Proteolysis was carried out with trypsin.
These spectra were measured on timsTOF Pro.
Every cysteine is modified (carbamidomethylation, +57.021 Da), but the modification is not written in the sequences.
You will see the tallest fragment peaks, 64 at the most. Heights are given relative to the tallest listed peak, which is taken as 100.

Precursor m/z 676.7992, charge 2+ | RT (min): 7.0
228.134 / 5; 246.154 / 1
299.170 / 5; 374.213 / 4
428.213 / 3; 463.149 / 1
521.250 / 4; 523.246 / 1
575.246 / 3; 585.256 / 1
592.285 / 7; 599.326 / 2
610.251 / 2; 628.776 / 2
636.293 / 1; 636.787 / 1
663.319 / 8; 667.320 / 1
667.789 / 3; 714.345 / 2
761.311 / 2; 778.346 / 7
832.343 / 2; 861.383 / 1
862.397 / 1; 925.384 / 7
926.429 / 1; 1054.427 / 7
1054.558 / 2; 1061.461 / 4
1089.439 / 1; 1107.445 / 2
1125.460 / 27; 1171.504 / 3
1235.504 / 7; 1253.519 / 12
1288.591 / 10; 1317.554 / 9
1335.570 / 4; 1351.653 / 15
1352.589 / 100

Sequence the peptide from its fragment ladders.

Precursor neutral mass is 1351.584 Da (m/z 676.7992, charge state 2+).

Start at 19.018 (water plus a proton) and follow the y series from the C-terminus:
y2 246.154: +227.136 = a gap that could be A + R, or L/I + N, or Q + V
y3 374.213: +128.059 = Q
y4 521.250: +147.037 = M(+15.99)
y5 592.285: +71.035 = A
y6 663.319: +71.034 = A
y7 778.346: +115.027 = D
y8 925.384: +147.038 = M(+15.99)
y9 1054.427: +129.043 = E
y10 1125.460: +71.033 = A
y11 1253.519: +128.059 = Q
Beyond the last y ion, up to the whole peptide (MH+): 99.07 = V

b series (read from the N-terminus; start 1.007, a proton):
b2 228.134: +227.127 = a gap that could be A + R, or L/I + N, or Q + V
b3 299.170: +71.036 = A
b4 428.213: +129.043 = E
b5 575.246: +147.033 = M(+15.99)
b(n) 761.311: +186.065 = a gap that could be W, or A + D, or E + G
b(n) 832.343: +71.032 = A
b(n) 1107.445: +275.102 = a gap that could be M(+15.99) + Q
From the last b ion to the whole peptide (MH+ - H2O): 227.14 = a gap that could be A + R, or L/I + N, or Q + V

Partial sequence: VQAEM(+15.99)DAAM(+15.99)Q(227.136 Da).

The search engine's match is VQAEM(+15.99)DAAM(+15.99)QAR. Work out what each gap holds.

- AR: calculated 227.138, observed 227.136
The whole peptide comes to 1351.586 Da, against 1351.584 measured.

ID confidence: 99%
Peak assignments: b2+ 228.134, y2+ 246.154, b3+ 299.170, y3+ 374.213, b4+ 428.213, int. AEM(+15.99)D 463.149, y4+ 521.250, b5+ 575.246, y5+ 592.285, y6-CH4SO+ 599.326, y6+ 663.319, prec-H2O++ 667.789, y7-CH4SO+ 714.345, b7+ 761.311, y7+ 778.346, b8+ 832.343, y8-CH4SO+ 861.383, y8+ 925.384, y9+ 1054.427, y10-CH4SO+ 1061.461, b10-H2O+ 1089.439, b10+ 1107.445, y10+ 1125.460, y11-H2O+ 1235.504, y11+ 1253.519, prec+ 1352.589